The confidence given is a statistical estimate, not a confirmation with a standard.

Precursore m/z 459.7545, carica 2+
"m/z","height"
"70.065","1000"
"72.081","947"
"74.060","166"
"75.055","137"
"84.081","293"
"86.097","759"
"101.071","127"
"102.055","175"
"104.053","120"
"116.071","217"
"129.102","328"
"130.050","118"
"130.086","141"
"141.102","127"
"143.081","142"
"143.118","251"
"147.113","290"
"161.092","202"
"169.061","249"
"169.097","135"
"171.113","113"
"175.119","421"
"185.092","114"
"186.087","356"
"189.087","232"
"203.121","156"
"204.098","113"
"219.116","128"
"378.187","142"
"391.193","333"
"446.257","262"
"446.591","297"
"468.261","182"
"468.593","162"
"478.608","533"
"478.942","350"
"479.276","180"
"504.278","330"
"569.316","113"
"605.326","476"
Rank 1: VNGSLSVSR, toss-up; or ANKTTDLR, long shot
Different peptides fit this precursor.
Fragment ions, assuming the first:
72.081	immonium V
86.097	immonium L/I
175.119	y1

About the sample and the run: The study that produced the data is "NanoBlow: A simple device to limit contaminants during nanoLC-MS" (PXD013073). Sample origin: Mus musculus. Sample details: material: brain tryptic digest; dose: 100 ng peptide injected. Digestion of the proteins employed trypsin. The spectra come from Q Exactive, and fragmentation was by HCD.